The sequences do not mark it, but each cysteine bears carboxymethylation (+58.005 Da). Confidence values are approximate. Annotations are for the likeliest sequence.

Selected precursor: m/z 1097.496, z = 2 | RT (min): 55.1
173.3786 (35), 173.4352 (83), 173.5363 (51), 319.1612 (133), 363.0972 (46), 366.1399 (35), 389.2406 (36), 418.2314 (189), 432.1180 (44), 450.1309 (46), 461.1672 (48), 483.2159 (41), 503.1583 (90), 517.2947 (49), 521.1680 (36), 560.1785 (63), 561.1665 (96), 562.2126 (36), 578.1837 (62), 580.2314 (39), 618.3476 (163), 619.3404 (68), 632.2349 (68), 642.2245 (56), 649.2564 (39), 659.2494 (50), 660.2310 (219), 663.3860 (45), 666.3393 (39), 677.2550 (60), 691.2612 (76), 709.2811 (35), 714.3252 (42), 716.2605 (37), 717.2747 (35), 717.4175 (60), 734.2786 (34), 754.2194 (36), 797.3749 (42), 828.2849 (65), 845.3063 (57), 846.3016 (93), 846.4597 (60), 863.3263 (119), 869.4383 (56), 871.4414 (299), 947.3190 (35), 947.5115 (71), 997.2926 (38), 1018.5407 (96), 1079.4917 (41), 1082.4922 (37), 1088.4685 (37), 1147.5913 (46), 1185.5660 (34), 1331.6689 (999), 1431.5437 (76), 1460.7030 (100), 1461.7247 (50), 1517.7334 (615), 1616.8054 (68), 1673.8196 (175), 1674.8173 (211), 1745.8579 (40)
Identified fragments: y3 = 319.1612 | b3 = 363.0972 | y4 = 418.2314 | b4-H2O = 432.1180 | b4 = 450.1309 | b5-H2O = 503.1583 | y5 = 517.2947 | b5 = 521.1680 | b6-H2O = 560.1785 | b6-NH3 = 561.1665 | b6 = 578.1837 | y6 = 618.3476 | b7-H2O = 659.2494 | b7-NH3 = 660.2310 | y13(2+) = 666.3393 | b7 = 677.2550 | b8-H2O = 716.2605 | y7 = 717.4175 | b8 = 734.2786 | b9-H2O = 845.3063 | b9-NH3 = 846.3016 | y8 = 846.4597 | b9 = 863.3263 | y9 = 947.5115 | y10 = 1018.5407 | y11 = 1147.5913 | y13 = 1331.6689 | y14 = 1460.7030 | y15 = 1517.7334 | y16 = 1616.8054 | y17 = 1673.8196 | y17 13C = 1674.8173
Peptide: CSNSAGVGEPSEATEVTVVGDK (99%)
Mods: only the fixed ones
Observed mass: 2192.977 Da
Order not shown by the fragments: C1-N3, P10-S11, G20-K22

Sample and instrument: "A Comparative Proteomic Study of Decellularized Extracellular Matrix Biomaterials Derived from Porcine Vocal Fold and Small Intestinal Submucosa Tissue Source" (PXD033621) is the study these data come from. Origin (species): Sus scrofa. Recorded for this sample: material: vocal fold; treatment: native (not decellularized). Digest: trypsin. MS instrument: Orbitrap Fusion.